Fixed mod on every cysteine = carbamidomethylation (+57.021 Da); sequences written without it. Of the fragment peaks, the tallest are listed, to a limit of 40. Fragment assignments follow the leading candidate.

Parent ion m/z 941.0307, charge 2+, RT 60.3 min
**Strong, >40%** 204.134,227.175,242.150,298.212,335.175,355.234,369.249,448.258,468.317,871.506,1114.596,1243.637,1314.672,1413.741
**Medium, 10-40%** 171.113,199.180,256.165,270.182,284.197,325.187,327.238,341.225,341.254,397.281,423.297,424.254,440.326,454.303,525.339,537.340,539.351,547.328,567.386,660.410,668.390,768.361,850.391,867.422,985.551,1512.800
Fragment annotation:
204.13 y(2) +GK
335.18 y(3) +M
448.26 y(4) +L
547.33 y(5) +V
660.41 y(6) +L
871.51 y(8) +PN
985.55 y(9) +N
1114.60 y(10) +E
1243.64 y(11) +E
1314.67 y(12) +A
1413.74 y(13) +V
1512.80 y(14) +V
227.18 b(2) +LL
298.21 b(3) +A
369.25 b(4) +A
468.32 b(5) +V
567.39 b(6) +V
199.18 a(2)
341.25 a(4)
440.33 a(5)
171.11 int(AV)
242.15 int(AAV)
256.17 int(LAA)
270.18 int(AVV)
325.19 int(PNL)
355.23 int(LAAV)
424.25 int(PNLV)
537.34 int(PNLVL)
Suggested sequence: LLAAVVAEENPNLVLMGK (0.99)
Modified residues: none; Molecular formula: C84H145N21O25S; Monoisotopic mass: 1880.0441 Da; Mass error: +1.4 ppm; Explained intensity: 85%; From protein: Electron transfer flavoprotein subunit beta (CCNA_00764, A0A0H3C4K0); Protein positions: 100-117; Observed mass: 1880.047 Da; Order taken from the database: P11-N12, G17-K18

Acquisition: The biological source of the sample is Caulobacter vibrioides. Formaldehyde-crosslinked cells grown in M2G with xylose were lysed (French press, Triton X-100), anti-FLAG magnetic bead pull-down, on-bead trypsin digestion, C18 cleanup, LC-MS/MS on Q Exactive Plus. Sample details: strain: NA1000 derivative; material: cells; extract: anti-FLAG co-immunoprecipitation after formaldehyde crosslinking. For digestion, trypsin was used. Run on Q Exactive Plus, fragmented with HCD.